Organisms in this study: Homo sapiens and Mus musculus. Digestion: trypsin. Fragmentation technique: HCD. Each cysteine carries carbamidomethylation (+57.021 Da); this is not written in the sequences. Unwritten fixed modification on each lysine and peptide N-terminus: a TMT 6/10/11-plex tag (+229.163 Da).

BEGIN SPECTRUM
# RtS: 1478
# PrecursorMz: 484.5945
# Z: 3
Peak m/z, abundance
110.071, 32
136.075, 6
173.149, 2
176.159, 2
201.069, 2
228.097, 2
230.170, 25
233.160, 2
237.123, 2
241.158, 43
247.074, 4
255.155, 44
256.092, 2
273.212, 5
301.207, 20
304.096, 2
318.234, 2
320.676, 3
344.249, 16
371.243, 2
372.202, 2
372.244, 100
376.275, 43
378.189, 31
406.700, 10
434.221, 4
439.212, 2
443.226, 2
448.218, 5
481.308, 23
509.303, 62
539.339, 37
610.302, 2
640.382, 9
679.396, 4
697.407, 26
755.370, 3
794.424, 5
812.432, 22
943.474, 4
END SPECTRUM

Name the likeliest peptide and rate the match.
- AAHMDGTYK (prob. 0.99)

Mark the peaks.
110.071: immonium H
136.075: immonium Y
230.170: whole tag
247.074: int MD
255.155: b3^2+
273.212: a1
301.207: b1
304.096: int MDG
320.676: b4^2+
344.249: a2
372.244: b2
376.275: y1
378.189: b5^2+
406.700: b6^2+
448.218: b7-18^2+
481.308: a3
509.303: b3
539.339: y2
640.382: y3
679.396: y4-18
697.407: y4
755.370: b5
794.424: y5-18
812.432: y5
943.474: y6